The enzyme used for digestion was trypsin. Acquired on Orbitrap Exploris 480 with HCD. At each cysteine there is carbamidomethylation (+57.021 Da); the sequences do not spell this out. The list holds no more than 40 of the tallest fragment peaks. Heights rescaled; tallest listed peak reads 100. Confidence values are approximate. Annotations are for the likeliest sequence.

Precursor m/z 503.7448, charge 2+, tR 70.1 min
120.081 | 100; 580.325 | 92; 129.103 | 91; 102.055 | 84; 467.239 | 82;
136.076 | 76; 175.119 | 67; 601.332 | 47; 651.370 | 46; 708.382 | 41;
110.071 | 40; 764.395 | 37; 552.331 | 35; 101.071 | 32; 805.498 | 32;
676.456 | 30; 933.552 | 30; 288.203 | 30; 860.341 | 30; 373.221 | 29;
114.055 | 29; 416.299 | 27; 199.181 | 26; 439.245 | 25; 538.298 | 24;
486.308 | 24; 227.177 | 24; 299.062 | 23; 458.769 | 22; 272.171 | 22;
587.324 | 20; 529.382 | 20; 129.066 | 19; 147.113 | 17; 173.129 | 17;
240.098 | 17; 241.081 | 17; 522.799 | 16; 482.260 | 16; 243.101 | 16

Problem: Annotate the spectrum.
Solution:
175.12: y1+
272.17: y2+
373.22: y3+
486.31: y4+
601.33: y5+
764.40: y6+
114.06: b1+
243.10: b2+
102.06: imm. E
136.08: imm. Y

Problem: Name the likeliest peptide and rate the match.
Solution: [+42.0106]-AEYDLTPR (prob. 99%)

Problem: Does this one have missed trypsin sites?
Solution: No, none.

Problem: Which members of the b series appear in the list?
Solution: b1 and b2.

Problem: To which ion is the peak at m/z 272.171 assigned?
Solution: The peak at m/z 272.171 is assigned to y2+, which represents the last 2 residues (PR), charge 1+.

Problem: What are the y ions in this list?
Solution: y1, y2, y3, y4, y5 and y6.